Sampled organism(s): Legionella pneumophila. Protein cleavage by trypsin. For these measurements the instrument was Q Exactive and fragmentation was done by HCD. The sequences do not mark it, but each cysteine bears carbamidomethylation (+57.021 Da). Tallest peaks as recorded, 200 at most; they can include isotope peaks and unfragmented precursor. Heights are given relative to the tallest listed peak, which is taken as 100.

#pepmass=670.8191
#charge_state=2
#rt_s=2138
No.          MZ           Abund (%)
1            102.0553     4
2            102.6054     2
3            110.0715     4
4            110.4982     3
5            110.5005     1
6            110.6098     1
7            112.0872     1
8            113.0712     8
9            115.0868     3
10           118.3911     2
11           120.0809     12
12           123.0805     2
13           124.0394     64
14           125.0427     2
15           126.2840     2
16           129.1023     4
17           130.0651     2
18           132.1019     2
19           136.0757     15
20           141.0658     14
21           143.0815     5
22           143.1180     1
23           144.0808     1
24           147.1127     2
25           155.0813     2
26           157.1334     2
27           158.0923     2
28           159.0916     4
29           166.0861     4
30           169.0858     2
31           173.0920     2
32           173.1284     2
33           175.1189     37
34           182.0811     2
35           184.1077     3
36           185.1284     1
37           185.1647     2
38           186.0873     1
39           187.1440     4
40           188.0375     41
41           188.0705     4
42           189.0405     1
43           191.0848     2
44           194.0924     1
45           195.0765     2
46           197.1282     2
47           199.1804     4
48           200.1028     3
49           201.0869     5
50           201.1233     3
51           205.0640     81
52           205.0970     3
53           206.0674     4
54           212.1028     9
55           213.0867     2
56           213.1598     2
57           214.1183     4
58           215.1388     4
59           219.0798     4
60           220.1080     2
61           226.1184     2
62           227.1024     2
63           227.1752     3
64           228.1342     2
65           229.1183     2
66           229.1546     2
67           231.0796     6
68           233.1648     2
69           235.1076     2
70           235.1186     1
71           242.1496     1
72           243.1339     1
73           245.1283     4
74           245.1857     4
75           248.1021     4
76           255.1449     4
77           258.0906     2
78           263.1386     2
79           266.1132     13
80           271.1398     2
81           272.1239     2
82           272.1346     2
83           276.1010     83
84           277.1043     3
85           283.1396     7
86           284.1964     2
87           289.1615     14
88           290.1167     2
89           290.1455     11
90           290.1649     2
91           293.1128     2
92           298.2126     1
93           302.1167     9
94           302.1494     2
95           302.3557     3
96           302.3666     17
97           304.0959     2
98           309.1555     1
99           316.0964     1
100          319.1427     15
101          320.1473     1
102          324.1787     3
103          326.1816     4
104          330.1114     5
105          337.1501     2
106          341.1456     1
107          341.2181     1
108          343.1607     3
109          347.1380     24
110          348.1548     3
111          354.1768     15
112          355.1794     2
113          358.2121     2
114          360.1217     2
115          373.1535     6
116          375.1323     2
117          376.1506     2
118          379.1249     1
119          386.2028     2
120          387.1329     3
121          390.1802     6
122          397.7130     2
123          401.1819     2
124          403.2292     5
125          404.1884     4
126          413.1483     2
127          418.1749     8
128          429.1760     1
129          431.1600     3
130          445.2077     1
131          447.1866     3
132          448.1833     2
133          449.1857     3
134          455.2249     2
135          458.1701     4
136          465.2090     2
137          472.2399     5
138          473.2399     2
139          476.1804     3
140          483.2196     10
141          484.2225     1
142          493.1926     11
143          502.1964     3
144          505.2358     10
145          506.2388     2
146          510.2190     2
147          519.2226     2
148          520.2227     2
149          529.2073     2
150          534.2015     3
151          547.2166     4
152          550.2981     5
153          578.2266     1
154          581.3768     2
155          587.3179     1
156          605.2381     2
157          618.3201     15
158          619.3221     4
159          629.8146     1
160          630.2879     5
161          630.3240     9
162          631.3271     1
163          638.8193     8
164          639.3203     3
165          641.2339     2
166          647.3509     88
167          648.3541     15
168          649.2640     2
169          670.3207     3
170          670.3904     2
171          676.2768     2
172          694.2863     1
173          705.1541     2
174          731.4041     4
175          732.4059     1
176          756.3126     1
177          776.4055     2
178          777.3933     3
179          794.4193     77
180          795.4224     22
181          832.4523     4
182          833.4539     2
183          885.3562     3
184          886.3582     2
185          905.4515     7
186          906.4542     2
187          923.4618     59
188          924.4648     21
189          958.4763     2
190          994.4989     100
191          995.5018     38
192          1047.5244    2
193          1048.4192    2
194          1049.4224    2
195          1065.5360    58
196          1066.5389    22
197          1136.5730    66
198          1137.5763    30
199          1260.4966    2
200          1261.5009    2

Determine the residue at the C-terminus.
Arginine, symbol R.

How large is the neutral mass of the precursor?
1339.624 Da, obtained as 2 × (m/z − 1.00728).

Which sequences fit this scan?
{"GM(ox)AAAEFPFIDR": "99%"}

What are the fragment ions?
  102.0553 imm. E
  112.0872 imm. R-NH3
  115.0868 int AA-CO
  120.0809 imm. F
  141.0658 b2-CH4SO
  143.0815 int AA
  158.0923 y1-NH3
  173.0920 int AE-CO
  175.1189 y1
  191.0848 int M(ox)A-CO
  201.0869 int AE
  201.1233 int ID-CO
  205.0640 b2
  206.0674 b2 isotope
  212.1028 b3-CH4SO
  214.1183 int AAA
  219.0798 int M(ox)A
  229.1183 int ID
  245.1283 int FP
  258.0906 b3-H2O
  272.1239 int AAE
  272.1346 y2-H2O
  276.1010 b3
  277.1043 b3 isotope
  283.1396 b4-CH4SO
  290.1167 int M(ox)AA
  290.1455 y2
  319.1427 a4
  320.1473 a4 isotope
  343.1607 int AAAE
  347.1380 b4
  348.1548 int AEF
  354.1768 b5-CH4SO
  355.1794 b5-CH4SO isotope
  358.2121 int PFI
  386.2028 y3-NH3
  390.1802 a5
  397.7130 y6++
  403.2292 y3
  418.1749 b5
  445.2077 int AEFP
  473.2399 int PFID
  483.2196 b6-CH4SO
  484.2225 b6-CH4SO isotope
  519.2226 a6
  529.2073 b6-H2O
  547.2166 b6
  550.2981 y4
  630.2879 b7-CH4SO
  630.3240 y5-NH3
  631.3271 y5-NH3 isotope
  638.8193 precursor-CH4SO++
  639.3203 precursor-CH4SO++ isotope
  647.3509 y5
  648.3541 y5 isotope
  676.2768 b7-H2O
  694.2863 b7
  776.4055 y6-H2O
  777.3933 y6-NH3
  794.4193 y6
  795.4224 y6 isotope
  905.4515 y7-H2O
  906.4542 y7-H2O isotope
  923.4618 y7
  924.4648 y7 isotope
  994.4989 y8
  995.5018 y8 isotope
  1047.5244 y9-H2O
  1065.5360 y9
  1066.5389 y9 isotope
  1136.5730 y10
  1137.5763 y10 isotope

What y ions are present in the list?
y1, y2, y3, y4, y5, y6, y7, y8, y9 and y10.

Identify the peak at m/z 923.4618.
The ion y7 gives the peak at m/z 923.4618; it corresponds to the last 7 residues (EFPFIDR), charge 1+.

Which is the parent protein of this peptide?
1-acyl-sn-glycerol-3-phosphate acyltransferase (C3928_03415, A0A2S6F637), residues 130 to 141; number of other genes with the same peptide: 5.